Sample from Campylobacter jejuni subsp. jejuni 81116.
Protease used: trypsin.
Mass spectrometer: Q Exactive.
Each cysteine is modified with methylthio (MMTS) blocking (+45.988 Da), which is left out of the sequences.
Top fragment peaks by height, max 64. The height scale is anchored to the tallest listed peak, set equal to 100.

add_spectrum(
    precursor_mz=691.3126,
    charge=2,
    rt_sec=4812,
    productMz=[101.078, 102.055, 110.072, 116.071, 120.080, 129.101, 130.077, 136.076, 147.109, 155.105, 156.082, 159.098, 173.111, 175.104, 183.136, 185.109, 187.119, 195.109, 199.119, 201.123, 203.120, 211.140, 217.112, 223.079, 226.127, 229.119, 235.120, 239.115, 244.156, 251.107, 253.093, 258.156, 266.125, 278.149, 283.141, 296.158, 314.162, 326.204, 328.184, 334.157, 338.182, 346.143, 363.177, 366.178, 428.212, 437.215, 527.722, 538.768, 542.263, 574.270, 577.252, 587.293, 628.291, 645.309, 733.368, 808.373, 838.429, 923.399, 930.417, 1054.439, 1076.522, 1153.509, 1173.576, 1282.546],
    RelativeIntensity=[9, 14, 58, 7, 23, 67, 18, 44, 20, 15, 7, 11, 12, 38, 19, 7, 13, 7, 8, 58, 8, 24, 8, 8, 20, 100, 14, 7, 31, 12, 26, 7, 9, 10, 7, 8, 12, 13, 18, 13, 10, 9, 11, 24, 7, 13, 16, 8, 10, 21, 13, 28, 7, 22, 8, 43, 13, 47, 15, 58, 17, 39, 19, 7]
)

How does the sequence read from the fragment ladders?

Precursor record: m/z 691.3126 | charge 2+ | neutral mass 1380.611 Da.

For the y series, read from the C-terminus and start from water plus a proton (19.018):
y? 437.215: +418.197 = a stretch of undetermined residues
y? 574.270: +137.055 = H
y? 645.309: +71.039 = A
y? 808.373: +163.064 = Y
y? 923.399: +115.026 = D
y? 1054.439: +131.040 = M
y? 1153.509: +99.070 = V
y? 1282.546: +129.037 = E
Whole peptide (MH+) minus the last y ion: 99.07 = V

The b-ion series, read from the N-terminus, with a start of 1.007 (one proton):
b2 229.119: +228.112 = a mass that would fit D + L/I, or E + V, or M + P
b3 328.184: +99.065 = V

These singly charged ions give only part of the sequence: VEVMDYAH[gap 418.197].

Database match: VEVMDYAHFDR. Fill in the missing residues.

FDR weighs 418.196, for the gap of 418.197.
The peptide's calculated mass is 1380.613 Da.

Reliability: high
Peak identities: b_2 (229.12); immonium H (110.07); y_8 (1054.44); a_2 (201.12); y_7 (923.40); immonium Y (136.08); y_6 (808.37); y_9 (1153.51); immonium F (120.08); y_5 (645.31); y_4 (574.27); b_3 (328.18); y_8(2+) (527.72); immonium E (102.06); y_3 (437.22); y_9(2+) (577.25); internal VMD (346.14); y_10 (1282.55); y_5-NH3 (628.29)